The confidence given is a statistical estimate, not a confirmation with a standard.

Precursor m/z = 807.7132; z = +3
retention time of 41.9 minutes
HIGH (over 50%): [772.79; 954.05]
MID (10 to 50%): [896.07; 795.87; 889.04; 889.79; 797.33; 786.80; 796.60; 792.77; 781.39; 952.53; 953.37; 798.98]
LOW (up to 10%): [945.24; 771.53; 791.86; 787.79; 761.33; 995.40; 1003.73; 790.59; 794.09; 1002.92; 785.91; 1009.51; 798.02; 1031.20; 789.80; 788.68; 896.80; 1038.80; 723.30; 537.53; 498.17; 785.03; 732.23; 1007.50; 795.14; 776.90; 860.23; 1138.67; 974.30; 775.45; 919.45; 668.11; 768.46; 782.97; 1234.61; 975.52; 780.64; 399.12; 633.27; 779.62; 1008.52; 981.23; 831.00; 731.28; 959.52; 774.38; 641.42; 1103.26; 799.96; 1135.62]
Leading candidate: ESEAVEWQQKAQM[Oxidation]VQEDLEK
Reliability: very strong, 99%
Chemical formula: C102H161N27O39S
Theoretical neutral mass: 2420.1166 Da
Backbone bonds with an ion: 11 of 19
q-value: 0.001
Protein: Moesin (Msn, P26041)
Protein positions: 439-458
Protein's organism: Mus musculus
Measured neutral mass: 2420.118 Da
Order not shown by the fragments: E1-S2, V5-E6, K10-A11, E16-K20
Fragment ions: {"633.27": "y_5", "761.33": "y_6", "1007.50": "y_8", "1135.62": "y_9", "668.11": "y_11^2", "795.87": "y_13^2", "889.04": "y_14^2", "1002.92": "y_16^2", "1038.80": "y_17^2", "1103.26": "y_18^2", "781.39": "b_13^2", "831.00": "b_14^2", "399.12": "b_4-H2O", "498.17": "b_5-H2O", "772.79": "b_13-H2O^2 or b_13-NH3^2", "1008.52": "y_8 M+1"}

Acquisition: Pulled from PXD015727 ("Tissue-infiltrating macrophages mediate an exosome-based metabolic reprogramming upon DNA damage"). The sample analysed here came from Mus musculus. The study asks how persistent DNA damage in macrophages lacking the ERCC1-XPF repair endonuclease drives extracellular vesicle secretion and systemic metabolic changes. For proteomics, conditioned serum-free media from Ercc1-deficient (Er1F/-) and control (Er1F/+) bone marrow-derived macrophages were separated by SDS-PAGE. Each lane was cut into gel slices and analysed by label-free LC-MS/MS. The sample: run type: fraction series; material: bone marrow-derived macrophage conditioned medium; medium: serum-free medium; time: 24 hours culture; extract: SDS-PAGE gel slices, in-gel trypsin digest. Proteolysis was carried out with trypsin. Acquisition was done on LTQ Orbitrap. Fragment masses are of low resolution, good to about 0.5 m/z.